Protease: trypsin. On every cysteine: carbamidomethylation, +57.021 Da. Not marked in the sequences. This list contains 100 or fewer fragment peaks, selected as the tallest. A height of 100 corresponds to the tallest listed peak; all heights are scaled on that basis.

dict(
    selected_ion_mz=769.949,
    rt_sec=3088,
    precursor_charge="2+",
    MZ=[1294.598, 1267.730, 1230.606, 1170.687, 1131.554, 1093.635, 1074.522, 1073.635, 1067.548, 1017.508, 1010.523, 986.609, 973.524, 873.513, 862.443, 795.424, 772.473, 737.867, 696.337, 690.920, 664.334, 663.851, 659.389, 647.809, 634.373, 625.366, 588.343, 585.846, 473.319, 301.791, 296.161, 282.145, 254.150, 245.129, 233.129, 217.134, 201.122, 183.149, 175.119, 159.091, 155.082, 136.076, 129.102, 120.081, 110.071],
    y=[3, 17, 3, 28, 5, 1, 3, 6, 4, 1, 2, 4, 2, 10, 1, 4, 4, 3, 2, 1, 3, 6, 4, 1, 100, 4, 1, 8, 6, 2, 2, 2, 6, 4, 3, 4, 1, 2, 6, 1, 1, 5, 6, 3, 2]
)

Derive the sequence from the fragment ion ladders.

Precursor m/z 769.949 at 2+ works out to 1537.883 Da neutral mass.

y series, C-terminal end first, starting from the mass of water plus a proton (19.018):
y1 175.119: +156.101 = R
y ion 473.319: +298.200 = residues left unassigned
y ion 588.343: +115.024 = D
y ion 659.389: +71.046 = A
y ion 772.473: +113.084 = L/I
y ion 873.513: +101.040 = T
y ion 986.609: +113.096 = L/I
y ion 1073.635: +87.026 = S
y ion 1170.687: +97.052 = P
y ion 1267.730: +97.043 = P
Taking the last y ion from MH+ leaves 271.16 = residues left unassigned

Together the steps give <271.16>PPSLTLAD<298.200>R, with each open stretch written as its mass. L stands for leucine or isoleucine, which have the same mass.

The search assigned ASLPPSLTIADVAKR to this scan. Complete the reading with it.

271.16 Da is ASL, whose residues add up to 271.153.
298.200 Da is VAK, whose residues add up to 298.200.
The whole peptide comes to 1537.883 Da, against 1537.883 measured.

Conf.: high
Identified fragments: 175.12 [y1], 201.12 [internal SL], 254.15 [b3-18], 282.15 [internal PPS], 473.32 [y4], 585.85 [y11^2+], 588.34 [y5], 625.37 [y12-18^2+], 634.37 [y12^2+], 659.39 [y6], 690.92 [y13^2+], 772.47 [y7], 873.51 [y8], 986.61 [y9], 1073.64 [y10], 1170.69 [y11], 1267.73 [y12]